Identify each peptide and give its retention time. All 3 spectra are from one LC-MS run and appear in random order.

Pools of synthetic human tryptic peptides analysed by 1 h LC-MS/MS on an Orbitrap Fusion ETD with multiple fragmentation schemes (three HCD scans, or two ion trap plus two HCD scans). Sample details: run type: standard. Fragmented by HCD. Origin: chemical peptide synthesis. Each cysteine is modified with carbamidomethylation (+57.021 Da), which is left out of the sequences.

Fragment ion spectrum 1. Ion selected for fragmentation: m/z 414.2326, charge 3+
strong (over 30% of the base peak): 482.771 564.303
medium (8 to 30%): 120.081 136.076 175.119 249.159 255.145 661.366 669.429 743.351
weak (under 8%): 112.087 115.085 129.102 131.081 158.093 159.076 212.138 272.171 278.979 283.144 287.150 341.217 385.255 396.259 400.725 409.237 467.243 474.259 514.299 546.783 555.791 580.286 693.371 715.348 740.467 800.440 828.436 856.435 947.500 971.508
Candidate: IYFRFELPR - secure, 99%
Fragment annotation:
  112.09 imm R-NH3
  120.08 imm F
  136.08 imm Y
  158.09 y1-NH3
  175.12 y1
  249.16 a2
  255.15 y2-NH3
  272.17 y2
  385.26 y3
  400.73 y6-NH3++
  409.24 y6++
  467.24 int. YFR
  474.26 y7-NH3++
  482.77 y7++
  514.30 y4
  555.79 y8-NH3++
  564.30 y8++
  580.29 int. FRFE
  661.37 y5
  800.44 y6-NH3
  828.44 a6
  856.44 b6
  947.50 y7-NH3
Retention time: 44.7 min

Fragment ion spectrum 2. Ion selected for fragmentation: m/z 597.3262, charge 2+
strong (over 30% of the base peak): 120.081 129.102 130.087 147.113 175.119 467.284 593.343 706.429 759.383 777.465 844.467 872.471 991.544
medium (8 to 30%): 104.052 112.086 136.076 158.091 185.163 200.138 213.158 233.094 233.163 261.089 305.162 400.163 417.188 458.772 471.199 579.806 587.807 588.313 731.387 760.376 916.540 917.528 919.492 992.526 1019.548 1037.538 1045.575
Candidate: MERALSALFR - secure, 99%
Fragment annotation:
  104.05 imm M
  112.09 imm R-NH3
  120.08 imm F
  158.09 y1-NH3
  175.12 y1
  233.09 a2
  261.09 b2
  305.16 y2-NH3
  400.16 b3-NH3
  417.19 b3
  458.77 y8-NH3++
  467.28 y8++
  471.20 b4-NH3
  588.31 precursor-H2O++
  593.34 y5
  706.43 y6
  731.39 a7
  759.38 b7
  777.47 y7
  872.47 b8
  916.54 y8-NH3
  991.54 a9
  1019.55 b9
  1045.58 y9-NH3
Retention time: 38.9 min

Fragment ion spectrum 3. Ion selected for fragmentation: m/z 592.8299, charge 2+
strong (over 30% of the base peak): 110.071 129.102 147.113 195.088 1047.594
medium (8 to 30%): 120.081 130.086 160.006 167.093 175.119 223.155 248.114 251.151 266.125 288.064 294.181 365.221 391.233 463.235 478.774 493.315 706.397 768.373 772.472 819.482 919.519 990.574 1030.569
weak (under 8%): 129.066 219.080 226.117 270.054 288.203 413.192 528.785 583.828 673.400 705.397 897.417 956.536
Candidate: HGAFVQREIK - secure, 99%
Fragment annotation:
  110.07 imm H
  120.08 imm F
  129.07 int. GA
  129.10 y1-H2O
  130.09 y1-NH3
  147.11 y1
  167.09 a2
  195.09 b2
  248.11 b3-H2O
  266.13 b3
  413.19 b4
  463.24 b8++
  583.83 precursor-H2O++
  673.40 y5
  772.47 y6
  990.57 y8
  1030.57 y9-NH3
  1047.59 y9
Retention time: 16.6 min